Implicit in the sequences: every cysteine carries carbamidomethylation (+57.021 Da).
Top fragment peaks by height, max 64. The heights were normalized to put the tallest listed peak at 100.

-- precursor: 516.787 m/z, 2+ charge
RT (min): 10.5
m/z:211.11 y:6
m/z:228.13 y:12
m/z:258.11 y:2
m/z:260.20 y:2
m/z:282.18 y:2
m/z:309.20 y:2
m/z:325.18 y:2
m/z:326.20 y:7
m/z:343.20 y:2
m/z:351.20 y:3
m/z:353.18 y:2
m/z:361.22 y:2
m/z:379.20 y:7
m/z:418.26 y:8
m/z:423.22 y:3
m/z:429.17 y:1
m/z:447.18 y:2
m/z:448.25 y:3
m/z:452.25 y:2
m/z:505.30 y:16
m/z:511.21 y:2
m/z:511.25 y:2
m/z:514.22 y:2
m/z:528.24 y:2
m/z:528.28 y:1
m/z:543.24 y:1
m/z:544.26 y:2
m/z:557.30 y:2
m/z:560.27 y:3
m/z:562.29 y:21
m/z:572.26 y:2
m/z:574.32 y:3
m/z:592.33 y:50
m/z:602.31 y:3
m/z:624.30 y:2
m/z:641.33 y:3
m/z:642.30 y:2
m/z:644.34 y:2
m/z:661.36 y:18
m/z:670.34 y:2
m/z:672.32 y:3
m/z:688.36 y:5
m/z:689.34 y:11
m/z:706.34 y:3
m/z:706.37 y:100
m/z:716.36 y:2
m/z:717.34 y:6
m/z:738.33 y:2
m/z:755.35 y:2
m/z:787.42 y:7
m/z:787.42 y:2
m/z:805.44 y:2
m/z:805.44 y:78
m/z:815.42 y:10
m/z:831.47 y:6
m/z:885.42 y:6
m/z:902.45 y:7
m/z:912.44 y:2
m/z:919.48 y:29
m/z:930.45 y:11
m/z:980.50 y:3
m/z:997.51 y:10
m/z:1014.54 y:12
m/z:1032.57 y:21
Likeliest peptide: LNVNSSGTLK
Confidence: 99%
Competing matches: nothing close
Modifications: none | Calculated monoisotopic mass: 1031.5611 Da | Cleavages seen: 7 of 9 | Protein's organism: Akkermansia muciniphila | Neutral mass: 1031.559 Da
Peak annotations: 211.11 = b2-NH3, 228.13 = b2, 260.20 = y2, 418.26 = y4, 505.30 = y5, 511.25 = b5-NH3, 574.32 = y6-H2O, 592.33 = y6, 688.36 = y7-H2O, 689.34 = y7-NH3, 706.37 = y7, 787.42 = y8-H2O, 805.44 = y8, 902.45 = y9-NH3, 919.48 = y9, 1032.57 = prec

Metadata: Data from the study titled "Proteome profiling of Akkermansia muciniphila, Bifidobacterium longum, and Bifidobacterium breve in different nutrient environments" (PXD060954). Source organism: Akkermansia muciniphila ATCC BAA-835. The sample: strain: ATCC BAA-835; treatment: monoculture; medium: BHI base medium; material: cell pellet; time: 24 h. Proteolytic enzyme: trypsin. The experiment used timsTOF Pro as its mass spectrometer.